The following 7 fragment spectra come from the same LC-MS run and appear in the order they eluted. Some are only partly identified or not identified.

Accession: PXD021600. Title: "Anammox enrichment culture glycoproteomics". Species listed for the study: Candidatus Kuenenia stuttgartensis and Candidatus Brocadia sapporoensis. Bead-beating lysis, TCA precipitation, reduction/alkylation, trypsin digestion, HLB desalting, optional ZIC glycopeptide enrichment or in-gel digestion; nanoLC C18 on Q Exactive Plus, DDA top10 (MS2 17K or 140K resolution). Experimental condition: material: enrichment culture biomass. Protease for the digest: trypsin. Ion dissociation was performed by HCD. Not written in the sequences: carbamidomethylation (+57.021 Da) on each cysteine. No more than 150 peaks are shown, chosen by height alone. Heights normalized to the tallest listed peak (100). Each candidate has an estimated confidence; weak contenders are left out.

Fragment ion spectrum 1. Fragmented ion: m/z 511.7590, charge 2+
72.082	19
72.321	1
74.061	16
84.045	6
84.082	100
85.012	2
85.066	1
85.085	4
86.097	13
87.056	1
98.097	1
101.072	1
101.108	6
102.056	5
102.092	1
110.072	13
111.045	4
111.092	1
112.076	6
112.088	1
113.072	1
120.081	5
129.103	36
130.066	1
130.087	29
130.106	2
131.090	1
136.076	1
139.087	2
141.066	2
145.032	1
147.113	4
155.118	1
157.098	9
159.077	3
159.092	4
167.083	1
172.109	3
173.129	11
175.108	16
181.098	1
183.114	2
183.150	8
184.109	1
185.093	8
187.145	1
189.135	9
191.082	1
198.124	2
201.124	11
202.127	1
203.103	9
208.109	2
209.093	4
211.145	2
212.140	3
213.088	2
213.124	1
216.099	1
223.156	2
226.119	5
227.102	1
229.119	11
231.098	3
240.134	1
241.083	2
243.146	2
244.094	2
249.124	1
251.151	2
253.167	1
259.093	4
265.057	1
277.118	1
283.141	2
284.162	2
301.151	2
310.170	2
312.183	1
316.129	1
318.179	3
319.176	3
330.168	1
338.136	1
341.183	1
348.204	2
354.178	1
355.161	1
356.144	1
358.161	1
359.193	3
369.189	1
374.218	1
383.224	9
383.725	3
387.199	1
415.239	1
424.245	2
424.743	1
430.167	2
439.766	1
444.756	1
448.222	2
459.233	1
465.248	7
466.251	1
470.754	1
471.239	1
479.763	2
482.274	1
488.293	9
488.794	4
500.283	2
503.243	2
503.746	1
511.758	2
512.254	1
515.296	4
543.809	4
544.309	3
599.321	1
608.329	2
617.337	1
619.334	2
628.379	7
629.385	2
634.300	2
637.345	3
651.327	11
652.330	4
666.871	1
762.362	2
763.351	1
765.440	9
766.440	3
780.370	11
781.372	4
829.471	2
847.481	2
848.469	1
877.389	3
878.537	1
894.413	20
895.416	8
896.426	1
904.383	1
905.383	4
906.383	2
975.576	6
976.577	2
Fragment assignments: 189.14 (y1), 318.18 (y2), 465.25 (y3), 651.33 (y4), 780.37 (y5), 894.41 (y6), 243.15 (b2), 172.11 (y1-NH3), 301.15 (y2-NH3), 448.22 (y3-NH3), 634.30 (y4-NH3), 762.36 (y5-H2O), 763.35 (y5-NH3), 877.39 (y6-NH3), 226.12 (b2-NH3), 354.18 (b3-H2O), 355.16 (b3-NH3), 101.11 (a1), 503.24 (prec-NH3^2+), 511.76 (prec^2+), 84.05 (imm E-H2O), 84.08 (imm K-NH3), 87.06 (imm N), 102.06 (imm E), 120.08 (imm F), 159.09 (imm W), 85.09 (imm K-NH3 isotope), 466.25 (y3 isotope), 503.75 (prec-NH3^2+ isotope), 652.33 (y4 isotope), 781.37 (y5 isotope), 895.42 (y6 isotope), 896.43 (y6 2nd isotope)
Matches: {"KNEWFER(me)": 0.90}
Modified residues: methylation on R7 | Chemical formula: C47H67N13O13 | Mass error: +5.2 ppm | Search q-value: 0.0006

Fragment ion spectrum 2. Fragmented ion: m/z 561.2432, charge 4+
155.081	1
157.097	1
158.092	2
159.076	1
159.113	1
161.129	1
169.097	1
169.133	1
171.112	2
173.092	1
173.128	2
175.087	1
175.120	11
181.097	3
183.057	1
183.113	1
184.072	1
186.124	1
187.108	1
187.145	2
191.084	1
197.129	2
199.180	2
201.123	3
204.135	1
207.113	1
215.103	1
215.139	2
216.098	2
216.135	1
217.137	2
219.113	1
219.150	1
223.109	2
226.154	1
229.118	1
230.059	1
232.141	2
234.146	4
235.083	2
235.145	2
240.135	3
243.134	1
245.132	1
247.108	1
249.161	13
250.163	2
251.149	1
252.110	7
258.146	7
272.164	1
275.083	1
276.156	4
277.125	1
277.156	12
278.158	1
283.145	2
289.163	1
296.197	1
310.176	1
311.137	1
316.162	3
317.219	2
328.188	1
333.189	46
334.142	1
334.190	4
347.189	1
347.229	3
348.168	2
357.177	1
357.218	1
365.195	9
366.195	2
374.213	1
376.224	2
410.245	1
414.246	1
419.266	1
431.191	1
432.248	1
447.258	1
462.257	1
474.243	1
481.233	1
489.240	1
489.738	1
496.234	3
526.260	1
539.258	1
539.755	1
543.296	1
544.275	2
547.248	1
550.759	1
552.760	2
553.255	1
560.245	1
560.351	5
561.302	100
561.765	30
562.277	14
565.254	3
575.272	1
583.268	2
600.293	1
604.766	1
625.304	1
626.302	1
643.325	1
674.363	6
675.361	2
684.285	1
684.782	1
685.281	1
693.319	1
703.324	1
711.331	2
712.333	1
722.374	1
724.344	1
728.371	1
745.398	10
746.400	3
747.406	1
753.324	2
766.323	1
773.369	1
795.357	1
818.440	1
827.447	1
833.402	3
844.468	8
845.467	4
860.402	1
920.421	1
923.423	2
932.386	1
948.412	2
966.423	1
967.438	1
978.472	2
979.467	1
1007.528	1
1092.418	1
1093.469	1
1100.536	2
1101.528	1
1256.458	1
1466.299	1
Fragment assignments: 276.16 (y2), 818.44 (y7), 978.47 (y8), 547.25 (y9^2+), 684.29 (y11^2+), 252.11 (b2), 365.20 (b3), 496.23 (b4), 583.27 (b5), 711.33 (b6), 258.15 (y2-H2O), 235.08 (b2-NH3), 348.17 (b3-NH3), 565.25 (b5-H2O), 693.32 (b6-H2O), 366.20 (b3 isotope), 684.78 (y11^2+ isotope), 685.28 (y11^2+ 2nd isotope), 712.33 (b6 isotope), 979.47 (y8 isotope)
Matches: {"NHLMSQYCNDCGTRLDEK with an M+1 precursor": 0.65, "NHLMSQYCN(deam)DCGTRLDEK": 0.35}
Either deamidation, or the instrument picked a heavier isotope.

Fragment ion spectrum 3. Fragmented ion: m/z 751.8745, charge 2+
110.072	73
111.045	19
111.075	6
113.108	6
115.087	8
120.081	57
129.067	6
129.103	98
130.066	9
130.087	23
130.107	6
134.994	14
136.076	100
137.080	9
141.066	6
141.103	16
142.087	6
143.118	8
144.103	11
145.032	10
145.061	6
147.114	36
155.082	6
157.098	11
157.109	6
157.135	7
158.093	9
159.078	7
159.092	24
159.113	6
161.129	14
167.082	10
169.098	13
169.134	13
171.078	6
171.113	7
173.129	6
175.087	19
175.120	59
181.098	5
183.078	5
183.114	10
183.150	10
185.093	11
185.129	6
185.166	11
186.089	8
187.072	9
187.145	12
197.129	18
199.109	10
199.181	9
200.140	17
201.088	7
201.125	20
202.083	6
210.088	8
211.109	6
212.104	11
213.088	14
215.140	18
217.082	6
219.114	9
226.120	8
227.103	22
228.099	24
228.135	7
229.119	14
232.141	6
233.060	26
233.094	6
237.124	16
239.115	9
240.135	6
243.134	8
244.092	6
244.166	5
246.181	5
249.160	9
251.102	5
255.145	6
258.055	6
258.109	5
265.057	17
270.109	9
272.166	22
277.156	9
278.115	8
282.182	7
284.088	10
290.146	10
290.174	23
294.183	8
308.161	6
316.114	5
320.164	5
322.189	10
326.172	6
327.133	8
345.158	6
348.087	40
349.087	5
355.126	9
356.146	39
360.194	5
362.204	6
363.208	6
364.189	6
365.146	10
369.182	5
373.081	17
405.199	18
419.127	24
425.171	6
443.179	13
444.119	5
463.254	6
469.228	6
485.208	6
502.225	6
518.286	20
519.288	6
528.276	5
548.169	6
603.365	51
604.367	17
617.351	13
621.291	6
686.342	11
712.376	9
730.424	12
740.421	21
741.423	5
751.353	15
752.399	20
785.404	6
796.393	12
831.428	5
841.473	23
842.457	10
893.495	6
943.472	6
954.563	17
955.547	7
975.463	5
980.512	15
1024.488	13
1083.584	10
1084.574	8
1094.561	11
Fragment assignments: 147.11 (y1), 290.17 (y2), 405.20 (y3), 518.29 (y4), 617.35 (y5), 730.42 (y6), 893.50 (y7), 980.51 (y8), 1094.56 (y9), 145.06 (b2), 129.10 (y1-H2O), 130.09 (y1-NH3), 272.17 (y2-H2O), 228.10 (b3-H2O), 136.08 (imm Y), 130.11 (y1-H2O isotope), 137.08 (imm Y isotope), 519.29 (y4 isotope)
Matches: {"GSTYNSYLVIDE(me)K": 0.85}
Modified residues: methylation on E12 | Chemical formula: C67H103N15O24 | Mass error: +2.9 ppm | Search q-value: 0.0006

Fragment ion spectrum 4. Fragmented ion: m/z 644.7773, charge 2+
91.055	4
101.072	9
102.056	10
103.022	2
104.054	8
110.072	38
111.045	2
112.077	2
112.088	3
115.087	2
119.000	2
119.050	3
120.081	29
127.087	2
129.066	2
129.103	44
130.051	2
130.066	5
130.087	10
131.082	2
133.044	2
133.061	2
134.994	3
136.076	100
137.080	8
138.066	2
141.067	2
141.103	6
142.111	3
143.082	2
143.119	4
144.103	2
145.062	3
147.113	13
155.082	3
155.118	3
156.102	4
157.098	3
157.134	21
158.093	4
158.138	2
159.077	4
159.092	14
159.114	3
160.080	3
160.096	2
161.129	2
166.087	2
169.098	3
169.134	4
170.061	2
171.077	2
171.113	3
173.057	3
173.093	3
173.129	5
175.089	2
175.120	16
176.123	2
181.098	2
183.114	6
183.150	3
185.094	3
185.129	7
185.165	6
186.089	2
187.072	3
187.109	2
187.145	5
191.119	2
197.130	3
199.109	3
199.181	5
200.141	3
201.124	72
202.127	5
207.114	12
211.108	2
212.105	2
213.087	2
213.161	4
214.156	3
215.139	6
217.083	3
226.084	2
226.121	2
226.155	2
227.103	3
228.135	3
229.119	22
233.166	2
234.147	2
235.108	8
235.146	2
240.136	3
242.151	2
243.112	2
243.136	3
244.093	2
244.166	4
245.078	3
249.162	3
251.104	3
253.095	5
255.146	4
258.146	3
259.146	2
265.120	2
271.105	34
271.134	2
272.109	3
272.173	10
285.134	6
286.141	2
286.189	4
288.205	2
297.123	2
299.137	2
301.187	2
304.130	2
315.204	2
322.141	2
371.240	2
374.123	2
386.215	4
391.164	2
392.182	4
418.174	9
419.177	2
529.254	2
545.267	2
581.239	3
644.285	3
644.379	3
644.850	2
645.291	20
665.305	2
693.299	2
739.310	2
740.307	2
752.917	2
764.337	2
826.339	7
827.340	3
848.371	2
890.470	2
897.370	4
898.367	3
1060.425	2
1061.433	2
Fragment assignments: 271.11 (y2), 418.17 (y3), 581.24 (y4), 739.31 (y6), 826.34 (y7), 897.37 (y8), 229.12 (b2), 392.18 (b3), 253.10 (y2-H2O), 211.11 (b2-H2O), 201.12 (a2), 131.08 (int(AS-CO)), 141.07 (int(AS-H2O)), 145.06 (int(SG)), 159.08 (int(AS)), 207.11 (int(YA-CO)), 235.11 (int(YA)), 265.12 (int(TY)), 285.13 (int(FH)), 304.13 (int(YAS-H2O)), 322.14 (int(YAS)), 110.07 (imm H), 120.08 (imm F), 136.08 (imm Y), 137.08 (imm Y isotope), 202.13 (a2 isotope), 272.11 (y2 isotope), 286.14 (int(FH) isotope), 419.18 (y3 isotope), 740.31 (y6 isotope), 827.34 (y7 isotope), 898.37 (y8 isotope)
Matches: {"DIYASGTYFHD": 0.98}
Modified residues: none | Chemical formula: C59H77N13O20 | Mass error: -0.6 ppm | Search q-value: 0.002

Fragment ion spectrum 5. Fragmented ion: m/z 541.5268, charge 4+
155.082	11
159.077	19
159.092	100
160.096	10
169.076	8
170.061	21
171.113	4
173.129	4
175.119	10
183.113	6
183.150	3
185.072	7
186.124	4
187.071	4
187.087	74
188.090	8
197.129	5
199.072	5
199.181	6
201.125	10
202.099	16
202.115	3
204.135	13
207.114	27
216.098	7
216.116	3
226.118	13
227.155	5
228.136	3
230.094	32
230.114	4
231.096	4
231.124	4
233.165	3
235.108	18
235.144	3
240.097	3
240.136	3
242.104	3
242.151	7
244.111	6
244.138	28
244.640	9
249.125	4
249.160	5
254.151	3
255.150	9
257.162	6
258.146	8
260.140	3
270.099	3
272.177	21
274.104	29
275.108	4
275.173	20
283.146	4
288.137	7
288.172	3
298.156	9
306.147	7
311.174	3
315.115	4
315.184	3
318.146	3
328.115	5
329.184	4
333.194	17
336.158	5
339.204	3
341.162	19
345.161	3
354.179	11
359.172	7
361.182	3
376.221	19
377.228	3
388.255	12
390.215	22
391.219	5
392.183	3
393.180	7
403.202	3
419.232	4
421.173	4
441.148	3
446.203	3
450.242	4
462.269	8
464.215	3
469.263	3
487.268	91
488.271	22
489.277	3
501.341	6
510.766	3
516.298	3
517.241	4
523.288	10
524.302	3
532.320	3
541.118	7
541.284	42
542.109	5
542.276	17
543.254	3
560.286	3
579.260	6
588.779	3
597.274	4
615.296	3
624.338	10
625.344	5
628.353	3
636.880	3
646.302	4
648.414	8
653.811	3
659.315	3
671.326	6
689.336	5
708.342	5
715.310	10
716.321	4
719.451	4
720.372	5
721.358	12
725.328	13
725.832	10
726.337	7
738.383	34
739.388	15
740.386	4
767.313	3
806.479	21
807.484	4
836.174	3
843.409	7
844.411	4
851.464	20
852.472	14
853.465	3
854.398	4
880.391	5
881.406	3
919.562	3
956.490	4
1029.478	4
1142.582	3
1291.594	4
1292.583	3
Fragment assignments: 333.19 (y2), 390.22 (y3), 487.27 (y4), 244.14 (y4^2+), 159.08 (b2), 274.10 (b3), 421.17 (b4), 725.33 (b12^2+), 315.18 (y2-H2O), 462.27 (y8-H2O^2+), 359.17 (b6-H2O^2+), 854.40 (b7-H2O), 393.18 (a4), 341.16 (int(PGW)), 392.18 (int(YLD)), 159.09 (imm W), 160.10 (imm W isotope), 244.64 (y4^2+ isotope), 275.11 (b3 isotope), 391.22 (y3 isotope), 488.27 (y4 isotope), 489.28 (y4 2nd isotope), 725.83 (b12^2+ isotope), 726.34 (b12^2+ 2nd isotope)
Matches: {"SADFWKHGEYLDLLPGWK with an M+1 precursor": 0.90}
Modified residues: none | Chemical formula: C104H144N24O27 | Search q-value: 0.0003

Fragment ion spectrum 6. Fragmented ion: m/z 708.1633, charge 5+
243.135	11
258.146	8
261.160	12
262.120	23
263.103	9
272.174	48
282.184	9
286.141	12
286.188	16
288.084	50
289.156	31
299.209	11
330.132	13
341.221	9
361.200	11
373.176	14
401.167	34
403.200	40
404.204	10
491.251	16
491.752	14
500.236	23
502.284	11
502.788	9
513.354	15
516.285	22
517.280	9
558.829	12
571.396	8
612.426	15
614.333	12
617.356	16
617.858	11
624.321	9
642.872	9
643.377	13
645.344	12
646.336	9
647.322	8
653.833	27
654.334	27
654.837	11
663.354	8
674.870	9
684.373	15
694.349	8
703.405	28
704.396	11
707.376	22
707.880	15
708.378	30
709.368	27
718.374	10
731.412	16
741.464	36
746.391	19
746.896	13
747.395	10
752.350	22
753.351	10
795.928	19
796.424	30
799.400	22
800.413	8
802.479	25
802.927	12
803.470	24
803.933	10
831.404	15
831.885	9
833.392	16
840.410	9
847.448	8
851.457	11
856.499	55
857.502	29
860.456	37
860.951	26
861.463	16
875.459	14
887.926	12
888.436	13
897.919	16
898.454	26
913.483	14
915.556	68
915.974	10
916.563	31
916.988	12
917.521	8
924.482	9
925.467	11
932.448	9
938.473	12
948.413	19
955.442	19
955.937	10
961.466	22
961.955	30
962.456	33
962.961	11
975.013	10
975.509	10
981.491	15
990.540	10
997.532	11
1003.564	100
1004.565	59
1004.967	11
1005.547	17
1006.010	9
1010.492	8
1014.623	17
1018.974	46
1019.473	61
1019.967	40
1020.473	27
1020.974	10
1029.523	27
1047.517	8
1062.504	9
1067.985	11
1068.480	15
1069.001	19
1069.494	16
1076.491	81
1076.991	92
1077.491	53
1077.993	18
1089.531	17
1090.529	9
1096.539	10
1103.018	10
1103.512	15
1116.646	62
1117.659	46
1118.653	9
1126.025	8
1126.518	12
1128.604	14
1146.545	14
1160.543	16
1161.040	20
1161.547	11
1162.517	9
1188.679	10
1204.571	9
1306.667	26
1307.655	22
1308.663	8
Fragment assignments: 513.35 (y4), 612.43 (y5), 741.46 (y6), 856.50 (y7), 1003.56 (y8), 502.28 (y8^2+), 1116.65 (y9), 558.83 (y9^2+), 642.87 (y11^2+), 330.13 (b3), 746.39 (b6), 932.45 (b8), 1162.52 (b10), 833.39 (b14^2+), 1004.97 (b17^2+), 1069.00 (b19^2+), 1126.03 (b20^2+), 282.18 (int(PAL)), 288.08 (int(GDD)), 502.79 (y8^2+ isotope), 643.38 (y11^2+ isotope), 747.40 (b6 isotope), 857.50 (y7 isotope), 1004.57 (y8 isotope), 1069.49 (b19^2+ isotope), 1117.66 (y9 isotope), 1118.65 (y9 2nd isotope), 1126.52 (b20^2+ isotope)
Matches: {"VDDFIREGDDYAIRVEDAGNPALFDEVRPIK with an M+2 precursor": 0.70, "VDDFIREGDDYAIRVEDAGN(deam)PALFDEVRPIK with an M+1 precursor": 0.20}
Either deamidation, or the instrument picked a heavier isotope.

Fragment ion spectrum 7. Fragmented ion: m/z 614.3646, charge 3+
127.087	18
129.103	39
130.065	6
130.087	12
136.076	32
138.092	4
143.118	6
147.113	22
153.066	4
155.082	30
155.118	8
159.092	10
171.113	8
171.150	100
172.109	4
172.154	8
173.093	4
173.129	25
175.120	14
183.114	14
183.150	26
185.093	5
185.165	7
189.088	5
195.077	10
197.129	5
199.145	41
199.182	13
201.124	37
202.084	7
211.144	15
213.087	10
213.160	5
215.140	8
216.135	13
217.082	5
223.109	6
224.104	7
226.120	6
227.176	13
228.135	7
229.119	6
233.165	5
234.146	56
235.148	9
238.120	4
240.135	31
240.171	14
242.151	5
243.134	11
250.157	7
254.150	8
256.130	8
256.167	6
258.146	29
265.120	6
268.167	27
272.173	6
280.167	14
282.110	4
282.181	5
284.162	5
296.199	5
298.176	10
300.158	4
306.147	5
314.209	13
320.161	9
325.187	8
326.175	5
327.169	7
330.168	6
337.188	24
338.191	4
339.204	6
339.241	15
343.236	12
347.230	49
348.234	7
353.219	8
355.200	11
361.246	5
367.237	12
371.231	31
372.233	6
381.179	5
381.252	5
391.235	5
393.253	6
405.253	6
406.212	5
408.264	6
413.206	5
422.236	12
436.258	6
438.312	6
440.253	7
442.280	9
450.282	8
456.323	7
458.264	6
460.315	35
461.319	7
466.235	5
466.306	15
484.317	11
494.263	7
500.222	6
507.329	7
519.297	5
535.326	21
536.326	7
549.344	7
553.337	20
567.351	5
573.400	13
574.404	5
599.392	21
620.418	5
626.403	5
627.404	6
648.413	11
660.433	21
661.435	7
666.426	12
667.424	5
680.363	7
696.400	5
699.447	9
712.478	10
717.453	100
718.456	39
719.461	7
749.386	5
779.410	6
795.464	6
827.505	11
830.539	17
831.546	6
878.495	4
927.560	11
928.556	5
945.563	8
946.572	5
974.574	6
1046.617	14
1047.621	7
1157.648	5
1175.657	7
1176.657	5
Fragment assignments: 147.11 (y1), 234.15 (y2), 347.23 (y3), 460.32 (y4), 573.40 (y5), 660.43 (y6), 717.45 (y7), 830.54 (y8), 945.56 (y9), 1046.62 (y10), 1175.66 (y11), 199.15 (b2), 256.17 (b3), 353.22 (b4), 466.31 (b5), 553.34 (b6), 666.43 (b7), 795.46 (b8), 129.10 (y1-H2O), 130.09 (y1-NH3), 216.14 (y2-H2O), 699.45 (y7-H2O), 927.56 (y9-H2O), 1157.65 (y11-H2O), 535.33 (b6-H2O), 648.41 (b7-H2O), 878.50 (b9-H2O), 171.15 (a2), 438.31 (a5), 127.09 (int(GP-CO)), 143.12 (int(IG-CO)), 155.08 (int(GP)), 171.11 (int(IG)), 173.13 (int(LS-CO)), 183.11 (int(LS-H2O)), 183.15 (int(PL-CO)), 189.09 (int(TS(fo)-CO)), 199.18 (int(LL-CO)), 201.12 (int(LS)), 211.14 (int(PL)), 215.14 (int(IE-CO)), 217.08 (int(TS(fo))), 227.18 (int(LL)), 229.12 (int(S(fo)I)), 240.14 (int(IGS-H2O)), 243.13 (int(IE)), 254.15 (int(VGP)), 258.15 (int(IGS)), 268.17 (int(GPL)), 280.17 (int(PLS-H2O)), 296.20 (int(LSI-H2O)), 298.18 (int(PLS)), 314.21 (int(LSI)), 330.17 (int(SIE)), 355.20 (int(GPLS)), 367.24 (int(VGPL)), 371.23 (int(IGSL)), 172.15 (a2 isotope), 235.15 (y2 isotope), 348.23 (y3 isotope), 372.23 (int(IGSL) isotope), 461.32 (y4 isotope), 536.33 (b6-H2O isotope), 574.40 (y5 isotope), 661.44 (y6 isotope), 667.42 (b7 isotope), 718.46 (y7 isotope), 719.46 (y7 2nd isotope), 831.55 (y8 isotope), 928.56 (y9-H2O isotope), 946.57 (y9 isotope), 1047.62 (y10 isotope), 1176.66 (y11 isotope)
Matches: {"VVGPLSIETS(fo)IGSLLLSK": 0.90}
Modified residues: formylation on S10 | Chemical formula: C83H145N19O27 | Mass error: +8.8 ppm | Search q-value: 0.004